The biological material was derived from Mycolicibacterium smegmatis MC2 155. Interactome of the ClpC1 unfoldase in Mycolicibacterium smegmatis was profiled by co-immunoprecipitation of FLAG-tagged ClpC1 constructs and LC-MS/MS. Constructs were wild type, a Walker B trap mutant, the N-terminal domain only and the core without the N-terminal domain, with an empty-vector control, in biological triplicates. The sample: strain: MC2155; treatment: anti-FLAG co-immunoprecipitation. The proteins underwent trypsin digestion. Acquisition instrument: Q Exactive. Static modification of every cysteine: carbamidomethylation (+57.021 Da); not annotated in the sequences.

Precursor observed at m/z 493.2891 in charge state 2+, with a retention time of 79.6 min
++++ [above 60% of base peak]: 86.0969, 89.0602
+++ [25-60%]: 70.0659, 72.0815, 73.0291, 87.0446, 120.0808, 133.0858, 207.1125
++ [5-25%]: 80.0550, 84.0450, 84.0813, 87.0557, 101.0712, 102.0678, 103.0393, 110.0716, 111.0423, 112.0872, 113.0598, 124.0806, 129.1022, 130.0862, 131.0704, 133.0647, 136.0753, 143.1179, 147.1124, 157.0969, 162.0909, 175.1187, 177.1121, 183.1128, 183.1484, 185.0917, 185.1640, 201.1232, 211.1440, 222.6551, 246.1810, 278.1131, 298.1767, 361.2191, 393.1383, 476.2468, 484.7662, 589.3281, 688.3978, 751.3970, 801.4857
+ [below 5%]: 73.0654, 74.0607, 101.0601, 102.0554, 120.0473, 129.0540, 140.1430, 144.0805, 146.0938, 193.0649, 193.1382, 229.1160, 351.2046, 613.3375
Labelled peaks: 86.10 = immonium L/I; 70.07 = immonium P; 72.08 = immonium V; 175.12 = y1; 157.10 = a2; 185.09 = b2; 688.40 = y6; 589.33 = y5; 361.22 = y3; 298.18 = b3; 801.49 = y7; 112.09 = immonium R-NH3; 476.25 = y4
Interpretation: SPLVLDVSR
P(correct): 99%
Other contenders: n/a
Explained intensity: 28%
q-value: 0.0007
Source protein: Metal-binding protein, possibly nucleic-acid binding protein (MSMEG_2417, A0QV19)
Organism: Mycolicibacterium smegmatis
Measured neutral mass: 984.564 Da